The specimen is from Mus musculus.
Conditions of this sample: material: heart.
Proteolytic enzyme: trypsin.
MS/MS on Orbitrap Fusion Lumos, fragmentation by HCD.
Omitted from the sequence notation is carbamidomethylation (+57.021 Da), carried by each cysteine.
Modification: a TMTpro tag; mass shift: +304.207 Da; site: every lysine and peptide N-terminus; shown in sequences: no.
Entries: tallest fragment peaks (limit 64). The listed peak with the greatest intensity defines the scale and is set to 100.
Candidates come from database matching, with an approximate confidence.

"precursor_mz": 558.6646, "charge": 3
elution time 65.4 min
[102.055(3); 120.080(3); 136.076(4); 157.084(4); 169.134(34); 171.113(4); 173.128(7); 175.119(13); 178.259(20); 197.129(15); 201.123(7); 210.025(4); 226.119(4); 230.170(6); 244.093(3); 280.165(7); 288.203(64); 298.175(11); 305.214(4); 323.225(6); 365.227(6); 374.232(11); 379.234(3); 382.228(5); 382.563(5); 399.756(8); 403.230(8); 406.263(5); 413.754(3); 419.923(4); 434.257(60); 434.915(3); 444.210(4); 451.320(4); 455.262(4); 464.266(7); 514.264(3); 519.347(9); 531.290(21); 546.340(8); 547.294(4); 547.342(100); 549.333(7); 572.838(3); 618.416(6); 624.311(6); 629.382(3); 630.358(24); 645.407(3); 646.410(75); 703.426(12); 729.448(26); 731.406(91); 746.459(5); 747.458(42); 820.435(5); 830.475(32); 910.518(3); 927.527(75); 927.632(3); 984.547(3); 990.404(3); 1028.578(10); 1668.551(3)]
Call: EIVTPVTVQDLR
Conf.: firm, 99%
Runners-up: none
PTMs: only the fixed ones
Molecular formula: C68[13C]7H129N17[15N]2O23
Precursor mass error: +2.1 ppm
Cleavages seen: 11 of 11
Protein: Titin (Ttn, A2ASS6)
Position in protein: 31511-31522
Organism: Mus musculus
Observed mass: 1672.972 Da
Order not shown by the fragments: none
Peak annotations:
mz,ion
102.055,imm. E
169.134,PV-CO internal
173.128,VT-CO internal
175.119,y1
197.129,PV internal
201.123,VT internal
244.093,QD internal
280.165,VTP-H2O internal
288.203,y2
298.175,VTP internal
305.214,cleaved tag
403.230,y3
406.263,a1
434.257,b1
444.210,TVQD internal
455.262,y8-H2O^2
464.266,y8^2
514.264,y4-NH3
519.347,a2
531.290,y4
547.342,b2
618.416,a3
630.358,y5
646.410,b3
729.448,b4-H2O
731.406,y6
747.458,b4
830.475,y7
927.527,y8
1028.578,y9